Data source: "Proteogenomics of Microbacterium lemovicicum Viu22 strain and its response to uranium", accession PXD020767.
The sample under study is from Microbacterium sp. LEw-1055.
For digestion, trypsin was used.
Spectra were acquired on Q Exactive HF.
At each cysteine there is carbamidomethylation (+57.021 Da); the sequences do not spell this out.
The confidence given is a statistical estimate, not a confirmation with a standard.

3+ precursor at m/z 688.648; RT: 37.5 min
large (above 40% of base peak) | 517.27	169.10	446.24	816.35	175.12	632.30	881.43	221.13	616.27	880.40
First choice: ASRADDEAPAAETFDASPSR, fairly confident
Elemental formula: C84H130N26O35
Theoretical neutral mass: 2062.9192 Da
Bonds covered: 7 of 19
Observed mass: 2062.922 Da
Ion assignments: 169.10 is int AP, 175.12 is y1, 446.24 is y4, 517.27 is y5, 616.27 is b6, 632.30 is y6, 816.35 is b8, 880.40 is y8